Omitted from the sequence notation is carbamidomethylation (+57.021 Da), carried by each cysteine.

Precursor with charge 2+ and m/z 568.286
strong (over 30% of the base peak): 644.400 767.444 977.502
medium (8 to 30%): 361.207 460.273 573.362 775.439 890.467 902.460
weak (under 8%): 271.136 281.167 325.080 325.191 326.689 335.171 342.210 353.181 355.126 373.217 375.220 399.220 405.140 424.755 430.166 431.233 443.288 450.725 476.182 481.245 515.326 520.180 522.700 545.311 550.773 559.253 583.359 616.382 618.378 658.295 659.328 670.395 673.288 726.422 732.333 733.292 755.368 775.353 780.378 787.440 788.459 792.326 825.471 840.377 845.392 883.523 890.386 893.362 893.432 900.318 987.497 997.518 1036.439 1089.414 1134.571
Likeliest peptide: SASN(deam)MAIVDVK
Reliability: firm, 99%
Bond coverage: 8 of 10; Protein match: Alpha-2-macroglobulin (A2M, P01023); Residues: 1374-1384
Fragment matches: y3+ = 361.207; y4+ = 460.273; y5+ = 573.362; y6+ = 644.400; y7+ = 775.439; y8+ = 890.467; y9+ = 977.502; b8+ = 775.353; b9+ = 890.386; b7-H2O+ = 658.295

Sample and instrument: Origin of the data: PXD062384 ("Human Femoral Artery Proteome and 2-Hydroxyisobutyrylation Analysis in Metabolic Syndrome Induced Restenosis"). Derived from Homo sapiens. Protease used: trypsin. Acquired on timsTOF Pro. Processing: isotope clusters collapsed and converted to charge 1; other peaks left as measured.